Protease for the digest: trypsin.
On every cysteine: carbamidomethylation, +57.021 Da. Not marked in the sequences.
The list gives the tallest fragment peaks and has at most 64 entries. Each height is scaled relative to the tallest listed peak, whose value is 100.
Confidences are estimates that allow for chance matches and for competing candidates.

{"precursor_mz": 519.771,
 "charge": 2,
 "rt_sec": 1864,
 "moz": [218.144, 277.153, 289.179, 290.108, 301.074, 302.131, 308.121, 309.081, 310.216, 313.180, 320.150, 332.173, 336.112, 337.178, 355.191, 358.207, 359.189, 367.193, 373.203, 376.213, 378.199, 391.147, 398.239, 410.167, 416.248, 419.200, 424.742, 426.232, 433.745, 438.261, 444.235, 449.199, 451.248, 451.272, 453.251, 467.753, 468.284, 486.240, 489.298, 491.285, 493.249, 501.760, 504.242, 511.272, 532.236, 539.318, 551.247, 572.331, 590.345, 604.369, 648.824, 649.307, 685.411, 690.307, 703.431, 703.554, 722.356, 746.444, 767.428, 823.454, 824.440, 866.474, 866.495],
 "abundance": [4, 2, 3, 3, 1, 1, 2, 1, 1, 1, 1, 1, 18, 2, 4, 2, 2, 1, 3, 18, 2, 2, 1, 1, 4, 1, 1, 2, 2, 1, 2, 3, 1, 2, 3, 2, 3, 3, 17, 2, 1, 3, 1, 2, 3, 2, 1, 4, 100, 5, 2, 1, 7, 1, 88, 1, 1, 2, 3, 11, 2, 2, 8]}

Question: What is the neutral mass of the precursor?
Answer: Neutral mass = 2 × (m/z − 1.00728) = 1037.527 Da.

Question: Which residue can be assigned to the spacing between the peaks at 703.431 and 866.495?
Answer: Here the gap is 163.064, a match for tyrosine (Y) with its residue mass of 163.063.

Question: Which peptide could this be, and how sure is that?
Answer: DGYLTISAAK - 85%; DGYLTLSAAK - 15%
These differ only by I and L, which have the same mass.

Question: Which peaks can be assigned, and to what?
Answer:
218.144 → y2+
277.153 → internal-YL
289.179 → y3+
308.121 → a3+
336.112 → b3+
358.207 → y4-H2O+
359.189 → y4-NH3+
373.203 → internal-TISA
376.213 → y4+
378.199 → internal-YLT
424.742 → y8-H2O++
433.745 → y8++
449.199 → b4+
453.251 → y9-H2O++
489.298 → y5+
491.285 → internal-YLTI
511.272 → parent-NH3++
532.236 → b5-H2O+
572.331 → y6-H2O+
590.345 → y6+
685.411 → y7-H2O+
703.431 → y7+
866.495 → y8+

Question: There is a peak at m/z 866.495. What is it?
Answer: m/z 866.495 represents y8+, namely the last 8 residues (YLTISAAK), charge 1+.

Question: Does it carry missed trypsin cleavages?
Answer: None present.

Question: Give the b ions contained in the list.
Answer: b3 and b4.

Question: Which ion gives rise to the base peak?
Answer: The ion at m/z 590.345 is y6+, corresponding to the last 6 residues (TISAAK), charge 1+.